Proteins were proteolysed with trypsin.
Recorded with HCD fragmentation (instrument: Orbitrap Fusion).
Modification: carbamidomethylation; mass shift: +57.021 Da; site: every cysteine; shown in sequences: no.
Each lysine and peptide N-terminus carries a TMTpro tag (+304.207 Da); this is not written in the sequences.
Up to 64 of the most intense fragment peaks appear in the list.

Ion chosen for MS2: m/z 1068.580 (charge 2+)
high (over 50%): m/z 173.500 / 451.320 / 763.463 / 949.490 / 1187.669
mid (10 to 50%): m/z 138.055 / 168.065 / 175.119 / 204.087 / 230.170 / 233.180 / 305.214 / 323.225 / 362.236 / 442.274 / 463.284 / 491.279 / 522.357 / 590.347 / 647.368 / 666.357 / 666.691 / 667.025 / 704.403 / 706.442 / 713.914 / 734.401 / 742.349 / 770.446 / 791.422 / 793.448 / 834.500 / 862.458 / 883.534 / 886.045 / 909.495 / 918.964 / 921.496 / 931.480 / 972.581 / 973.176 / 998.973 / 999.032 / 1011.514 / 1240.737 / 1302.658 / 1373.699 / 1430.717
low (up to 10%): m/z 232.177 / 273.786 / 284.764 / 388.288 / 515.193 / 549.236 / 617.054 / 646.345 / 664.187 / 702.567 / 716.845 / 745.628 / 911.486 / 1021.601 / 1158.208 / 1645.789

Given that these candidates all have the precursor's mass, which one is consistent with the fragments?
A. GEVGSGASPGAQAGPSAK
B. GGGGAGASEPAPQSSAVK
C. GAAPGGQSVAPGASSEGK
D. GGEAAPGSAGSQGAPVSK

A.

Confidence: 0.99
Ions assigned: y1 at 451.320, b8 at 949.490, y5 at 763.463, y10 at 1187.669, y4 at 706.442, b2 at 491.279, b7 at 862.458, b3 at 590.347, y2 at 522.357, y6 at 834.500, intact tag at 305.214, b5 at 734.401, b4 at 647.368, b6 at 791.422, b1 at 362.236, b12 at 1302.658, b8-H2O at 931.480, b14 at 1430.717, a2 at 463.284, b13 at 1373.699, a8 at 921.496